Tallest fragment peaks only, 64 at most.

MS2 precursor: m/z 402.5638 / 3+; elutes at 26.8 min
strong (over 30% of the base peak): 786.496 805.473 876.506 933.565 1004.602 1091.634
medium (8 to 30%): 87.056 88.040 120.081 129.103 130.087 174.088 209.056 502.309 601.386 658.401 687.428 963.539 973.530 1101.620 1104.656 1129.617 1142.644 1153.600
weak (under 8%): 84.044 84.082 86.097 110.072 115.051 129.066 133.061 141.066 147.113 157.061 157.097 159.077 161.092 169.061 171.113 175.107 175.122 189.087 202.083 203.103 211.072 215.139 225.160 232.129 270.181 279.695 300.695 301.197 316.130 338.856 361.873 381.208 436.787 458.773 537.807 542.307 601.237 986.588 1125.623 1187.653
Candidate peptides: {"NSAFVERVRK": 0.99}
Formula: C52H88N18O15
Calculated monoisotopic mass: 1204.6677 Da
Error: +1.6 ppm
Share of listed intensity explained: 51%
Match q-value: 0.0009
Neutral mass: 1204.670 Da
Assignments: {"y7": 933.57, "y8": 1004.60, "y9": 1091.63, "y6": 786.50, "a1": 87.06, "imm F": 120.08, "y1-H2O": 129.10, "y1-NH3": 130.09, "y5": 687.43, "a2": 174.09, "y8-H2O": 986.59, "b2": 202.08, "y7-NH3 2+": 458.77, "imm K-NH3": 84.08, "imm E-H2O": 84.04, "internal SA": 159.08, "y4 2+": 279.70, "internal SA-H2O": 141.07, "y1": 147.11, "y9-NH3 2+": 537.81}

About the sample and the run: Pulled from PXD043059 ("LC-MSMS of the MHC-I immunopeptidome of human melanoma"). Species: Homo sapiens. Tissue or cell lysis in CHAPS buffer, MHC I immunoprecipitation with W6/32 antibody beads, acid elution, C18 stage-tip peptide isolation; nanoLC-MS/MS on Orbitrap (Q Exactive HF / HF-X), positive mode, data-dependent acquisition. The sample: extract: MHC class I immunoprecipitated peptides. Digestion protocol: none (no protease).